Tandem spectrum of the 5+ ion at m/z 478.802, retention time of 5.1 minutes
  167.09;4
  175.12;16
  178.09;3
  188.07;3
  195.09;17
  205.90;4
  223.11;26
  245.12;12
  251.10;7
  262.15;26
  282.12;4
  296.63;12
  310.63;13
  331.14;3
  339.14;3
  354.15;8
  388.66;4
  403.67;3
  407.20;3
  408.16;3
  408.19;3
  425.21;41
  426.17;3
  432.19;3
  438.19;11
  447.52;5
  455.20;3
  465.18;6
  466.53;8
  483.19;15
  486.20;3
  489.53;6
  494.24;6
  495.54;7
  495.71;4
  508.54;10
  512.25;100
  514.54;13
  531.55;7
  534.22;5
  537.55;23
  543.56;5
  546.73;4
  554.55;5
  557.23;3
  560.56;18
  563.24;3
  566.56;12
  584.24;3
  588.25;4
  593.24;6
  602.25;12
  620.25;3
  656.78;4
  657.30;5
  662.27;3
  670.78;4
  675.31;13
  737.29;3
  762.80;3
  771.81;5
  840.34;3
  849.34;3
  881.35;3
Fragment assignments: 175.12 is y1+; 262.15 is y2+; 425.21 is y3+; 512.25 is y4+; 675.31 is y5+; 195.09 is b2+; 282.12 is b3+; 339.14 is b4+; 426.17 is b5+; 483.19 is b6+; 620.25 is b7+; 310.63 is b7++; 354.15 is b8++; 881.35 is b10+; 602.25 is b13++; 670.78 is b14++; 447.52 is b14+++; 466.53 is b15+++; 495.54 is b16+++; 514.54 is b17+++; 543.56 is b18+++; 245.12 is y2-NH3+; 407.20 is y3-H2O+; 408.19 is y3-NH3+; 494.24 is y4-H2O+; 657.30 is y5-H2O+; 408.16 is b5-H2O+; 465.18 is b6-H2O+; 388.66 is b9-H2O++; 593.24 is b13-H2O++; 662.27 is b14-NH3++; 762.80 is b17-NH3++; 849.34 is b19-H2O++; 167.09 is a2+; 455.20 is a6+; 223.11 is int SY-CO; 251.10 is int SY
Suggested sequence: HGSGSGHSSSHGQHGSGSSYSYSR (prob. 0.99)
Mods: none
Molecular formula: C95H136N36O38
Calculated mass: 2388.9816 Da
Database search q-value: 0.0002
Source protein: Hornerin (HRNR, Q86YZ3)
Protein positions: 312-335
Protein's organism: Homo sapiens
Precursor neutral mass: 2388.974 Da

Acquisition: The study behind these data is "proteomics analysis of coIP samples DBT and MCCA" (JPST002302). Material from Mus musculus was analysed. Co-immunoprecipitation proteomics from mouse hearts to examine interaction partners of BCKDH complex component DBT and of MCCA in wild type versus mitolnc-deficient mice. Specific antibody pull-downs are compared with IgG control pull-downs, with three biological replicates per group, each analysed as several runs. The sample: genotype: wild type; treatment: anti-MCCA antibody pull-down. The proteins were cleaved with trypsin. Fragmentation: HCD; instrument: Q Exactive.